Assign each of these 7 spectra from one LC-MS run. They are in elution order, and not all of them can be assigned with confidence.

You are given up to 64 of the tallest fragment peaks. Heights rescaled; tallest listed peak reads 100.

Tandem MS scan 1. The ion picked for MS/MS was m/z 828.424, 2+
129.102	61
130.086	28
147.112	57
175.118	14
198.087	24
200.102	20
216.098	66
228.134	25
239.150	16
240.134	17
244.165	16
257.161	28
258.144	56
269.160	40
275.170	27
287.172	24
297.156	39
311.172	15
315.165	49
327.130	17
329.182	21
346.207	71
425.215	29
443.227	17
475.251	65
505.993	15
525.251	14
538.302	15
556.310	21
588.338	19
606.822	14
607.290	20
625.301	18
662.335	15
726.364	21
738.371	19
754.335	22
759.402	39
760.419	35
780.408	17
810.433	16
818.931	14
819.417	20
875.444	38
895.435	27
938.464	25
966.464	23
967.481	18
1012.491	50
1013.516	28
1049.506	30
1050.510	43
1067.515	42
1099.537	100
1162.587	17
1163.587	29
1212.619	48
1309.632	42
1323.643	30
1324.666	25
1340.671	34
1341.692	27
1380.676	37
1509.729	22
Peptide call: GGTVQLSHDATIEAQK isolated at M+1
How sure: 0.99
Mods: none | Source protein: Phosphate acetyltransferase (pta, E6MEW4)
Peaks accounted for:
m/z 1099.537: y10
m/z 346.207: y3
m/z 216.098: b3
m/z 475.251: y4
m/z 129.102: y1-H2O
m/z 147.112: y1
m/z 258.144: y2-NH3
m/z 1012.491: y9
m/z 315.165: b4
m/z 1212.619: y11
m/z 1050.510: b11-H2O 13C
m/z 1067.515: b11
m/z 1309.632: b13
m/z 297.156: b4-H2O
m/z 875.444: y8
m/z 1380.676: b14
m/z 760.419: y7
m/z 1340.671: y12
m/z 1323.643: y12-NH3
m/z 1049.506: b11-H2O
m/z 425.215: b5-H2O
m/z 1163.587: b12-NH3
m/z 257.161: y2-H2O
m/z 130.086: y1-NH3
m/z 275.170: y2
m/z 895.435: b9
m/z 228.134: int(VQ)
m/z 938.464: a10
m/z 287.172: a4
m/z 198.087: b3-H2O
m/z 966.464: b10
m/z 556.310: b6
m/z 329.182: y3-NH3
m/z 819.417: prec-NH3^2
m/z 200.102: int(AQ)
m/z 588.338: y5
m/z 1162.587: b12-H2O
m/z 780.408: b8
m/z 443.227: b5
m/z 662.335: y12-NH3^2
m/z 538.302: b6-H2O
m/z 525.251: b11-H2O^2
m/z 606.822: y11^2
m/z 818.931: prec-H2O^2

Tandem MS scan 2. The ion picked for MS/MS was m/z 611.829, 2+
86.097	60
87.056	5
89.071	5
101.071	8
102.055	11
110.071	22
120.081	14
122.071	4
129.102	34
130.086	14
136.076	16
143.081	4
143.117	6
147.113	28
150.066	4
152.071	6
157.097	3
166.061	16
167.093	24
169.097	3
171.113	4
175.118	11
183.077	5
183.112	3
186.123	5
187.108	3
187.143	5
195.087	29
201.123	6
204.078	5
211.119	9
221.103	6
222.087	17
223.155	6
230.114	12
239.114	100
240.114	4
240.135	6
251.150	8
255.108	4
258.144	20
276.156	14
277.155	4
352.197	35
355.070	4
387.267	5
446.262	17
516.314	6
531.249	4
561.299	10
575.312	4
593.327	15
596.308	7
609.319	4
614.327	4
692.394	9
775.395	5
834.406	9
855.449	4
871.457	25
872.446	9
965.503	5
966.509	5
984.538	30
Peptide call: no reliable match

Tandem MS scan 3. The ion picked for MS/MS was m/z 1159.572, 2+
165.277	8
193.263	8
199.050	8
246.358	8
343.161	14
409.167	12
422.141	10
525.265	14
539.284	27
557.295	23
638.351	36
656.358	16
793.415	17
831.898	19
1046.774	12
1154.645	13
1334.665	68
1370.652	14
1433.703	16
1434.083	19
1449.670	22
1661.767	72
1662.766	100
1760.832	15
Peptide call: AGVDLTVPDDPKNSDGLNFASGK isolated at M+1
How sure: 0.90
Mods: none | Source protein: Glucose-6-phosphate isomerase (pgi, E6ME30)
Peaks accounted for:
m/z 1662.766: y16 13C
m/z 1661.767: y16
m/z 1334.665: y13
m/z 638.351: b7-H2O
m/z 539.284: b6-H2O
m/z 557.295: b6
m/z 793.415: y8
m/z 656.358: b7
m/z 1760.832: y17
m/z 343.161: b4

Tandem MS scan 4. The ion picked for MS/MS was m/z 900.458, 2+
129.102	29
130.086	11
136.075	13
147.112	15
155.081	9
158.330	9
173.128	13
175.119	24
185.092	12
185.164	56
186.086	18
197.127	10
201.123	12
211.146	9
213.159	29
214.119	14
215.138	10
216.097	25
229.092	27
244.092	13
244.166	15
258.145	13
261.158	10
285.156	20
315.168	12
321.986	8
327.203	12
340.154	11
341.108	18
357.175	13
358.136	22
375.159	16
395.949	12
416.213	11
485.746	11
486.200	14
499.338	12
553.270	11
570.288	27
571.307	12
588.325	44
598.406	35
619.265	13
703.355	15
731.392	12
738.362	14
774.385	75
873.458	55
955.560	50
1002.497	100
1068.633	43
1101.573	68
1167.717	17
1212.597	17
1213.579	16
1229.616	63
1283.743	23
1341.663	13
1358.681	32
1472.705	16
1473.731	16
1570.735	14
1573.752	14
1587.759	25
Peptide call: IVNNEQVEVADNWLR isolated at M+1
How sure: 0.99
Mods: none | Source protein: Alpha-1,4 glucan phosphorylase (glgP, E6MEA5)
Peaks accounted for:
m/z 1002.497: y8
m/z 774.385: y6
m/z 1101.573: y9
m/z 1229.616: y10
m/z 185.164: a2
m/z 873.458: y7
m/z 588.325: y4
m/z 1358.681: y11
m/z 213.159: b2
m/z 229.092: int(NN)
m/z 570.288: b5
m/z 216.097: int(NE-CO)
m/z 175.119: y1
m/z 358.136: int(NNE)
m/z 1212.597: y10-NH3
m/z 1472.705: y12
m/z 703.355: y5
m/z 214.119: int(VN)
m/z 1341.663: y11-NH3
m/z 357.175: int(EQV)
m/z 244.092: int(NE)
m/z 327.203: b3
m/z 571.307: y4-NH3
m/z 553.270: b5-NH3

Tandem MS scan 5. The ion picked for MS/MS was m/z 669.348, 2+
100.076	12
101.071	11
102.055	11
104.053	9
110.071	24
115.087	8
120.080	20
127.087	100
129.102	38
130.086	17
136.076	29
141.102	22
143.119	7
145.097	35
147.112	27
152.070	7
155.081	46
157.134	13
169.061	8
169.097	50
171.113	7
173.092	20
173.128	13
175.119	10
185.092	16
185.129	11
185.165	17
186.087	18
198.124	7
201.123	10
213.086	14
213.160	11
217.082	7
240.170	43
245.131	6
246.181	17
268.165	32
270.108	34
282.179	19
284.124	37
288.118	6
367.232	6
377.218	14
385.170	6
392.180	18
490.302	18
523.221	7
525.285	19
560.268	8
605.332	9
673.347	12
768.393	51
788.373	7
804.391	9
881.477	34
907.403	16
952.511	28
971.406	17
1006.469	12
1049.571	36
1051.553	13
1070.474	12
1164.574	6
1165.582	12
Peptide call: ATDPAIYDLMVK isolated at M+1
How sure: 0.99
Mods: none | Source protein: Serine hydroxymethyltransferase (glyA, E6MI30)
Peaks accounted for:
m/z 768.393: y6
m/z 155.081: b2-H2O
m/z 129.102: y1-H2O
m/z 284.124: int(DPA)
m/z 1049.571: y9
m/z 145.097: a2
m/z 881.477: y7
m/z 270.108: b3-H2O
m/z 136.076: Y immonium
m/z 952.511: y8
m/z 147.112: y1
m/z 173.092: b2
m/z 282.179: int(PAI)
m/z 525.285: y9^2
m/z 392.180: int(IYD)
m/z 490.302: y4
m/z 130.086: y1-NH3
m/z 246.181: y2
m/z 377.218: y3
m/z 1165.582: y10 13C
m/z 104.053: M immonium
m/z 605.332: y5
m/z 560.268: int(PAIYD)
m/z 523.221: int(YDLM)
m/z 288.118: b3
m/z 1164.574: y10
m/z 385.170: b4

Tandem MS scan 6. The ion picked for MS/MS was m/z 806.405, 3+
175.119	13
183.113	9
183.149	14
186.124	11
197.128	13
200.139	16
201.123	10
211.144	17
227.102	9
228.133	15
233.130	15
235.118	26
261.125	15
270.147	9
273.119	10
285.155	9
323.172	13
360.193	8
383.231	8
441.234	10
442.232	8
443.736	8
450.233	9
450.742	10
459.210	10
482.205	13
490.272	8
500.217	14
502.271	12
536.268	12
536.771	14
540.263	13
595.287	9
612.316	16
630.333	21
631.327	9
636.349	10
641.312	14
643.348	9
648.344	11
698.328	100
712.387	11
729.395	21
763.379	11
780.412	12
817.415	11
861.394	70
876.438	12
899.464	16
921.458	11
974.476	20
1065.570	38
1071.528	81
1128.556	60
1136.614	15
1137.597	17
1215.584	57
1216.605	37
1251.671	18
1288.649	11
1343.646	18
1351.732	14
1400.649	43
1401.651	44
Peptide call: QVGMTLVSTVGGASGPLYGTAYMR isolated at M+1
How sure: 0.99
Mods: none | Source protein: phosphoenolpyruvate--glycerone phosphotransferase (dhaL, E6MJW9)
Peaks accounted for:
m/z 698.328: y6
m/z 1071.528: y9
m/z 861.394: y7
m/z 1128.556: y10
m/z 1215.584: y11
m/z 1401.651: y14 13C
m/z 1400.649: y14
m/z 235.118: y3^2
m/z 729.395: b7
m/z 630.333: b6
m/z 974.476: y8
m/z 1343.646: y13
m/z 211.144: int(PL)
m/z 612.316: b6-H2O
m/z 200.139: a2
m/z 899.464: b9-H2O
m/z 228.133: b2
m/z 183.149: int(PL-CO)
m/z 536.771: y9^2 13C
m/z 500.217: b5-NH3
m/z 641.312: y5
m/z 540.263: y4
m/z 175.119: y1
m/z 536.268: y9^2
m/z 1288.649: b14
m/z 201.123: int(TV)
m/z 273.119: int(GGAS)
m/z 183.113: int(TV-H2O)
m/z 285.155: b3

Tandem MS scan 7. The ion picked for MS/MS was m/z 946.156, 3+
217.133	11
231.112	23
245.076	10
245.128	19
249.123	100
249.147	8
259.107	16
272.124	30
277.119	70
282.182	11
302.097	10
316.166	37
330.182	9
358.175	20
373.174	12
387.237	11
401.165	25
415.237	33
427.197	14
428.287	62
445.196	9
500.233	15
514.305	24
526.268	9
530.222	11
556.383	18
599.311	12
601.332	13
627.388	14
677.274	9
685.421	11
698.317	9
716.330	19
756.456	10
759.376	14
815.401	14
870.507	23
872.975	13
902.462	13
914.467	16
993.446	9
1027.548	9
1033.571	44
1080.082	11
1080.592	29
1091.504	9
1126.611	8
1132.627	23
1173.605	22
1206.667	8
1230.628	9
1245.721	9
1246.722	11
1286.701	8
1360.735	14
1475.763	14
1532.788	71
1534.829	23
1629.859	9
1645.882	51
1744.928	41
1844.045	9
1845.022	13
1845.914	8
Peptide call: EFVGDEPFAVVLGDDIVYNAEKPALK isolated at M+1
How sure: 0.99
Mods: none | Source protein: UTP--glucose-1-phosphate uridylyltransferase (galU, E6MIH4)
Peaks accounted for:
m/z 249.123: a2
m/z 1532.788: y14
m/z 277.119: b2
m/z 428.287: y4
m/z 1645.882: y15
m/z 1033.571: y9
m/z 1744.928: y16
m/z 316.166: int(PFA)
m/z 272.124: int(VGD)
m/z 1080.592: y20^2 13C
m/z 401.165: int(VGDE)
m/z 1132.627: y10
m/z 870.507: y8
m/z 358.175: b3-H2O
m/z 245.128: int(PF)
m/z 556.383: y5
m/z 259.107: b2-H2O
m/z 1360.735: y12
m/z 627.388: int(PFAVVL)
m/z 1475.763: y13
m/z 872.975: y16^2
m/z 530.222: b5-H2O
m/z 282.182: int(PAL)
m/z 1246.722: y11 13C
m/z 685.421: y6
m/z 217.133: int(PF-CO)
m/z 1080.082: y20^2
m/z 302.097: int(GDE)
m/z 245.076: int(DE)
m/z 756.456: y7
m/z 1091.504: b10
m/z 1245.721: y11
m/z 1844.045: y17
m/z 677.274: b6
m/z 1230.628: y23^2

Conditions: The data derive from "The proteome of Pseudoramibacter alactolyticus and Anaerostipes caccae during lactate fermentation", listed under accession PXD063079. Species listed for the study: Anaerostipes caccae and Pseudoramibacter alactolyticus. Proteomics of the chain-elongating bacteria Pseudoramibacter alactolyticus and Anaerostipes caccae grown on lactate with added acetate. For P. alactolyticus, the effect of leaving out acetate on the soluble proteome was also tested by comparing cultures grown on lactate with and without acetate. The sample: material: cells; time: mid-exponential phase. Enzyme: trypsin. Fragment spectra were generated by HCD and measured on Q Exactive.